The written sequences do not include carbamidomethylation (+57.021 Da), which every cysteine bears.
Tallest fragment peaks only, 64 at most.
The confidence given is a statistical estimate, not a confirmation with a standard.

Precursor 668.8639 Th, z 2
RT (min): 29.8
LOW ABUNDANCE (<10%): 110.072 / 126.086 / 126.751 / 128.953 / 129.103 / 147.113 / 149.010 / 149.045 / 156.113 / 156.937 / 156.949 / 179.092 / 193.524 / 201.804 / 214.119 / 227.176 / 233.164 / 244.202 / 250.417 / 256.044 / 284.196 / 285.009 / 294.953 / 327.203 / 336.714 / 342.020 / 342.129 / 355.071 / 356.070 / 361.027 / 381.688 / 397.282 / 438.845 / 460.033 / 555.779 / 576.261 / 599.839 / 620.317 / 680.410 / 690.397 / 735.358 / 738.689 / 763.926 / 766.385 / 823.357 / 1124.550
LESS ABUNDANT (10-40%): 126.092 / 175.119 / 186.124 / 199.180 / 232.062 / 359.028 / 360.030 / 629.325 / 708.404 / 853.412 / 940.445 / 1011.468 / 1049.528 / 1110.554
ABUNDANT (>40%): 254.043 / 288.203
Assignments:
y2: 288.203
y5: 629.325
y8: 940.445
b9: 1049.528
imm K(ac)-NH3: 126.092
y1: 175.119
y9: 1110.554
b6: 708.404
y7: 853.412
a2: 199.180
y6: 766.385
a6: 680.410
b3: 397.282
b2: 227.176
y9++: 555.779
int(PED): 342.129
imm H: 110.072
b6-H2O: 690.397
int(LK[+42.0106]): 284.196
Peptide matches: {"LLK[+42.0106]SSHPEDLR": "strong"}
Mods: acetylation on K3; Molecular formula: C58H97N17O19; Theoretical neutral mass: 1335.7147 Da; Error: -1.1 ppm; Bonds covered: 7 of 10; From protein: ADP-ribosylation factor-binding protein GGA1 (GGA1, Q9UJY5); Location: 181-191; Protein's organism: Homo sapiens

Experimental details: Organism of origin: Homo sapiens. The peptides come from proteins digested with trypsin. Method used for fragmentation: HCD.